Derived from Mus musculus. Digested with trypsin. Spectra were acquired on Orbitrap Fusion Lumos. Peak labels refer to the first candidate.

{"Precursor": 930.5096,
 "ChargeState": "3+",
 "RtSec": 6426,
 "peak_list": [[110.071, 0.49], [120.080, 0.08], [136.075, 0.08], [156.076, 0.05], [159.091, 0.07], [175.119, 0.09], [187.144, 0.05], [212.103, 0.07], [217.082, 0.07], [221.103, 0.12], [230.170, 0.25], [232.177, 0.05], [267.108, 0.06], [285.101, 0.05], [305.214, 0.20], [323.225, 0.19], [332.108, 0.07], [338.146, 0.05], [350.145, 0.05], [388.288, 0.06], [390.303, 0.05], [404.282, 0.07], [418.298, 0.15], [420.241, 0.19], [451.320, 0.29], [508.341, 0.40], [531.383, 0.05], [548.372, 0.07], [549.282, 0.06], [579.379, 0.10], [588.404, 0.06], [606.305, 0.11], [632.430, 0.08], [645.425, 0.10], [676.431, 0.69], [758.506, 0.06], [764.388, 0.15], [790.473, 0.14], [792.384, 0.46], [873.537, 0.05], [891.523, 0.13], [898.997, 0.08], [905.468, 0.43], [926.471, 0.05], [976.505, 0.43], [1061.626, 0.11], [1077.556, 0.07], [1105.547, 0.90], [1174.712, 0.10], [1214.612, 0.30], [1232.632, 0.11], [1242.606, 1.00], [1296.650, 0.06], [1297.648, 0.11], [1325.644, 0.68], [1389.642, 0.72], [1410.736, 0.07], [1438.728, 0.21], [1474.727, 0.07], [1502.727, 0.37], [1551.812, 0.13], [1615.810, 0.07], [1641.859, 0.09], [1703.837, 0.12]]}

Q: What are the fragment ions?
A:
ion	m/z
imm H	110.07
imm W	159.09
internal NP	212.10
internal EH	267.11
internal HM(+15.99)	285.10
whole tag	305.21
internal AEH	338.15
b1	420.24
y1	451.32
y2	508.34
b2	549.28
y3	579.38
b3	606.31
y4	676.43
a4	764.39
y5	790.47
b4	792.38
y6	891.52
y14-NH3^2	899.00
b5	905.47
b6	976.51
y8	1061.63
a7	1077.56
b7	1105.55
y9	1174.71
a8	1214.61
b8	1242.61
b9-CH4SO	1325.64
b9	1389.64
b10-CH4SO	1438.73
a10	1474.73
b10	1502.73
b11-CH4SO	1551.81
b11	1615.81

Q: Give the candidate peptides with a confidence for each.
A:
- (+304.21)-DEGWLAEHM(+15.99)LILGITNPAGK(+304.21) (prob. 0.99)